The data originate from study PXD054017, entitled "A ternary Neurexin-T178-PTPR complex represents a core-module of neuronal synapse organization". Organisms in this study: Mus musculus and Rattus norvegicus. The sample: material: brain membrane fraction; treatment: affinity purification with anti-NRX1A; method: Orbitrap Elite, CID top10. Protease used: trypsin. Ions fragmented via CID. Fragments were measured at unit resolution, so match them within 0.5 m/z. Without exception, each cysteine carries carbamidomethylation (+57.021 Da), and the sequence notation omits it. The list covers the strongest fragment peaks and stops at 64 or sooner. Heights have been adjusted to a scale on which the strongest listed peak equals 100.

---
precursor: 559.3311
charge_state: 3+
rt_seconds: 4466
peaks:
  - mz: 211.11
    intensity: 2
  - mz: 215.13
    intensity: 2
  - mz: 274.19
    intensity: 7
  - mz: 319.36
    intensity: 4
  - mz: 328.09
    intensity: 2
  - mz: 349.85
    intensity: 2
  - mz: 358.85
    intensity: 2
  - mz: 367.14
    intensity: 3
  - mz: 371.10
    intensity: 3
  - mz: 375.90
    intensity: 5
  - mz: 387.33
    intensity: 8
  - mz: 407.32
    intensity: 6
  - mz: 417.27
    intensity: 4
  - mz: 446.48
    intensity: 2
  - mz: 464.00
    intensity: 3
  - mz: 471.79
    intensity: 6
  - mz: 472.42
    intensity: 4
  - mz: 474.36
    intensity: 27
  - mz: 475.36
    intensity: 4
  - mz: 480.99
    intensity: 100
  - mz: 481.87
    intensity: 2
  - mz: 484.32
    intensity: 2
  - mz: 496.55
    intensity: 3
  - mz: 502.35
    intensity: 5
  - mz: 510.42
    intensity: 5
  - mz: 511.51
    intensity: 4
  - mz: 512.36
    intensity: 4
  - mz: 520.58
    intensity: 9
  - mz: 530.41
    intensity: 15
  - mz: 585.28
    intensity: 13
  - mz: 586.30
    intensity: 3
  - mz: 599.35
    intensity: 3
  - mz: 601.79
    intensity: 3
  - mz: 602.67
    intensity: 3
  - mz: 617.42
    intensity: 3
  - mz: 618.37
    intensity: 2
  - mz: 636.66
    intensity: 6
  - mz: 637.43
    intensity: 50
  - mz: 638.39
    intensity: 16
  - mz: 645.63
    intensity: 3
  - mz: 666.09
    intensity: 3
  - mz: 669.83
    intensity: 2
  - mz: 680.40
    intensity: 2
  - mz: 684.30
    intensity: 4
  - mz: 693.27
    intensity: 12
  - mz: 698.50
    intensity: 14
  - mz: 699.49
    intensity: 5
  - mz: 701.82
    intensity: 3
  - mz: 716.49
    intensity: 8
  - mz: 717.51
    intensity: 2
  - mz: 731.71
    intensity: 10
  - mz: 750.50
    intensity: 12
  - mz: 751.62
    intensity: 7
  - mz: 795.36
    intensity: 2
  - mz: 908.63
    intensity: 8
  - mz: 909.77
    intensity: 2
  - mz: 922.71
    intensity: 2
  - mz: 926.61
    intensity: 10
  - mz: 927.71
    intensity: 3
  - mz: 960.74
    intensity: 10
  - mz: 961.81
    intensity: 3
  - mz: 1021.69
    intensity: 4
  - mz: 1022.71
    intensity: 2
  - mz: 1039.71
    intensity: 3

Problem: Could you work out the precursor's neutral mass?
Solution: Evaluating 3 × (m/z − 1.00728) gives 1674.971 Da.

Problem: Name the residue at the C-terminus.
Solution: Arginine (R)

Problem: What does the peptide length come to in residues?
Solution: Peptide length = 15 residues.

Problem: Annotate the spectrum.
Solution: b2 (215.13), y2 (274.19), y3 (387.33), b8²⁺ (407.32), b4 (417.27), b9²⁺ (464.00), y4 (474.36), y4 isotope (475.36), y8²⁺ (480.99), a5 (502.35), b10²⁺ (520.58), b5 or y9²⁺ (530.41), b6-H2O (599.35), b6 (617.42), y5 (637.43), y5 isotope (638.39), y12²⁺ (666.09), b7-H2O (698.50), b7-H2O isotope (699.49), b7 (716.49), b7 isotope (717.51), y13²⁺ (731.71), y6 (750.50), b9-H2O (908.63), b9-H2O isotope (909.77), b9 (926.61), b9 isotope (927.71), y8 (960.74), y8 isotope (961.81), b10-H2O (1021.69), b10-H2O isotope (1022.71), b10 (1039.71)

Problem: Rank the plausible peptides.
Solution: LTMALSVPLLYSLVR (prob. 99%)

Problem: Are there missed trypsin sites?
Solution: No missed cleavages.